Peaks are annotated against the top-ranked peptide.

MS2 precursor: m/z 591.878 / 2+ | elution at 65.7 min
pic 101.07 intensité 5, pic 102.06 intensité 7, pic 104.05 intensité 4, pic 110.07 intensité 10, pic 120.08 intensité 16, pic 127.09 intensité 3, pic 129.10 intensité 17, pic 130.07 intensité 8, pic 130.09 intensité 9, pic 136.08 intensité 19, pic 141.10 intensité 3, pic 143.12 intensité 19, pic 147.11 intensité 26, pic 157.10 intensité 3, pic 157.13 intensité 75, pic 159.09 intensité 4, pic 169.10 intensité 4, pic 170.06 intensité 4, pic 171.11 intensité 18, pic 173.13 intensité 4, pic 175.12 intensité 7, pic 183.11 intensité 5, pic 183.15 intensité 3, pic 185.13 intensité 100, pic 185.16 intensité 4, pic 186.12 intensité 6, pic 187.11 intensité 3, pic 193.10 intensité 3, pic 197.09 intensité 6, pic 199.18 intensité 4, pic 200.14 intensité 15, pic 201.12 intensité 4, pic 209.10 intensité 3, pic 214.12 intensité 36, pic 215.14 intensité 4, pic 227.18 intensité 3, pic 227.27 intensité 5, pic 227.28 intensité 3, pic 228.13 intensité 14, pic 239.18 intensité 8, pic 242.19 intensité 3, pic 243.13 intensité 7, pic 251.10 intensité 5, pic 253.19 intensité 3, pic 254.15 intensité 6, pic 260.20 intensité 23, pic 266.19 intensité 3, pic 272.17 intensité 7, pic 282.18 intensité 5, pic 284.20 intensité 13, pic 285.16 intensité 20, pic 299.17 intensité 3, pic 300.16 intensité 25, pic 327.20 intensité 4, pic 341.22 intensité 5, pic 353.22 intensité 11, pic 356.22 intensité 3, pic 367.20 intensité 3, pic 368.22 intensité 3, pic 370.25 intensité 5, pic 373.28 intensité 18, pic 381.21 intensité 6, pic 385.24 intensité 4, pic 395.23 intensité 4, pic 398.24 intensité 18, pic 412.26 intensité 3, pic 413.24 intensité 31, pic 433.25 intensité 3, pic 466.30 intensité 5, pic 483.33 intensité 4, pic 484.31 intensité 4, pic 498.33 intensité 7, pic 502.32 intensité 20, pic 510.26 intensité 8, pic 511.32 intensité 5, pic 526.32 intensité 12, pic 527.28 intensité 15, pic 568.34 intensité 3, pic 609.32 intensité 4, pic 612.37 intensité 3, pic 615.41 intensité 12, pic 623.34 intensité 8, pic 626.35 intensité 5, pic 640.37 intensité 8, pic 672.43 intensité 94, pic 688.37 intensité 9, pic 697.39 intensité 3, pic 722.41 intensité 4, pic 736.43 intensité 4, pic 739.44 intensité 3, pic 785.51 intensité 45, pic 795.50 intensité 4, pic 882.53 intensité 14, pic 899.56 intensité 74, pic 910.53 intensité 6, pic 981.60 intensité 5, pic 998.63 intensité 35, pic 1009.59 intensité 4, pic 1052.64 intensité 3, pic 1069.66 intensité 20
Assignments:
- 147.11: y1 +K
- 260.20: y2 +L
- 373.28: y3 +I
- 502.32: y4 +E
- 615.41: y5 +L
- 672.43: y6 +G
- 785.51: y7 +I
- 899.56: y8 +N
- 998.63: y9 +V
- 1069.66: y10 +A
- 185.13: b2 +LA
- 284.20: b3 +V
- 398.24: b4 +N
- 511.32: b5 +I
- 568.34: b6 +G
- 129.10: y1-H2O
- 130.09: y1-NH3
- 242.19: y2-H2O
- 484.31: y4-H2O
- 882.53: y8-NH3
- 981.60: y9-NH3
- 1052.64: y10-NH3
- 526.32: y10-H2O^2
- 266.19: b3-H2O
- 381.21: b4-NH3
- 157.13: a2
- 370.25: a4
- 483.33: a5
- 143.12: internal AV-CO
- 171.11: internal AV
- 186.12: internal VN-CO
- 199.18: internal IL-CO
- 200.14: internal NI-CO
- 214.12: internal VN
- 215.14: internal LE-CO
- 227.18: internal IL
- 228.13: internal NI
- 243.13: internal LE
- 285.16: internal AVN
- 300.16: internal GLE
- 327.20: internal VNI
- 356.22: internal LEI
- 413.24: internal IGLE
- 102.06: immonium E
Peptide call: LAVNIGLEILK [99%]
Mods: none
Formula: C55H99N13O15
Intensity explained: 74%
Backbone bonds with an ion: 10 of 10
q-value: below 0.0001
Residues the ladder does not order: none

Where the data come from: Digest: trypsin. The experiment used HCD for fragmentation.